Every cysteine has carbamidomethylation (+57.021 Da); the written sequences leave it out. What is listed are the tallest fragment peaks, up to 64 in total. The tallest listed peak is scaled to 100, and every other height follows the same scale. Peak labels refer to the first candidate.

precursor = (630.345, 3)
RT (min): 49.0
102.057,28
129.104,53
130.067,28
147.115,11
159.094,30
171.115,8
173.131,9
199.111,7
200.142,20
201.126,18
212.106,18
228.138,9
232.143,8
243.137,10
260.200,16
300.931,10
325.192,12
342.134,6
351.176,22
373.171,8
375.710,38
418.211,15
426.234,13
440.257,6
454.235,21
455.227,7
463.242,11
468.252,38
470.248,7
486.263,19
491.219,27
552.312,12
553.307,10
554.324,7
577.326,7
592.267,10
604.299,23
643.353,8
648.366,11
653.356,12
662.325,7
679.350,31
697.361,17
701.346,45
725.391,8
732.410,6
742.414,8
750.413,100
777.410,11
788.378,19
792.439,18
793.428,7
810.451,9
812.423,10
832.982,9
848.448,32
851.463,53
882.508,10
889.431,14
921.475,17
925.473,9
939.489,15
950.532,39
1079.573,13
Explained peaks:
mz,ion
102.057,a1
129.104,y1-H2O
147.115,y1
171.115,int(TP-CO)
173.131,int(VT-CO)
199.111,int(TP)
200.142,int(NL-CO)
201.126,int(VT)
212.106,int(PN)
228.138,int(NL)
243.137,int(LE)
260.200,y2
325.192,int(IPN)
375.710,y6 2+
426.234,y7 2+
454.235,int(PNLE)
468.252,b4-H2O
470.248,b8 2+
486.263,b4
491.219,int(PTYE)
552.312,y4
553.307,int(PNLEV)
653.356,y5
679.350,b6-H2O
697.361,b6
732.410,y6-H2O
750.413,y6
792.439,b7-H2O
810.451,b7
851.463,y7
921.475,b8-H2O
939.489,b8
950.532,y8
1079.573,y9
Candidate peptides:
#1 EDKIPNLEVTPTYEIK (99%)
Monoisotopic mass: 1887.9830 Da; Backbone bonds with an ion: 10 of 15; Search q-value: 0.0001; Precursor neutral mass: 1888.013 Da; Residues the ladder does not order: E1-I4, P5-N6, Y13-E14
Probably mixed in: ANKTDLVNSVAEATELSK (3+), giving y5 577.326, b6 643.353, y6 648.366, b7 742.414, y7 777.410, y8 848.448

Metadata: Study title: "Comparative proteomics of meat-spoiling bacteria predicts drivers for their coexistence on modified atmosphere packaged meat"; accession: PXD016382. Sample conditions: material: bacterial cells; medium: meat simulation medium; time: exponential growth phase. Protein digestion was performed with trypsin. Instrument = Q Exactive HF-X; fragmentation = HCD.